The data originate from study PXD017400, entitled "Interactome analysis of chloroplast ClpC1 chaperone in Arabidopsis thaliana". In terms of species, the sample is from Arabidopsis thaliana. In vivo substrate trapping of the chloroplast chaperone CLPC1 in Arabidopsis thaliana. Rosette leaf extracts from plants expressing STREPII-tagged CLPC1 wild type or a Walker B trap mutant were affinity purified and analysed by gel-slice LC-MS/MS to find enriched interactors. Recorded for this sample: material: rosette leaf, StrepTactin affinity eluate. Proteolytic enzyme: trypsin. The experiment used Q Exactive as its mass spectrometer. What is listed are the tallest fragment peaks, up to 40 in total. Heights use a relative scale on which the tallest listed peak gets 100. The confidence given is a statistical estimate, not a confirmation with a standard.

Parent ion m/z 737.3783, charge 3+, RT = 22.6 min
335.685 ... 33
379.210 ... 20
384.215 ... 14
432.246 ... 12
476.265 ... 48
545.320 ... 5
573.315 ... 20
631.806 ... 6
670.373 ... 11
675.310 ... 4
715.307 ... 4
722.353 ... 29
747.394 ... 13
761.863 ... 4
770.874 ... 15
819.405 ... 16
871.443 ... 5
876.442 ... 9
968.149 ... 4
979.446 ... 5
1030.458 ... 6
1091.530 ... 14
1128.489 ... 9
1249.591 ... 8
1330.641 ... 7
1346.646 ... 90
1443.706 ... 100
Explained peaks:
y14 1443.706
y13 1346.646
b5 476.265
b7(2+) 335.685
y14(2+) 722.353
b6 573.315
b4 379.210
y16(2+) 819.405
y15(2+) 770.874
y10 1091.530
b8(2+) 384.215
y7 747.394
y4 432.246
b7 670.373
y8 876.442
y12 1249.591
a6 545.320
y15-18(2+) 761.863
Proposed peptide: GHLAPPPPPPSASQESVEN[Deamidated]GIK 0.95
Modifications: deamidation on N19 | Formula: C97H152N26O33 | Precursor mass error: +5.2 ppm | Backbone bonds with an ion: 11 of 21 | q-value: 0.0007 | Neutral mass: 2209.113 Da | Residues the ladder does not order: G1-A4, S11-A12, S13-Q14, S16-E18, N19-K22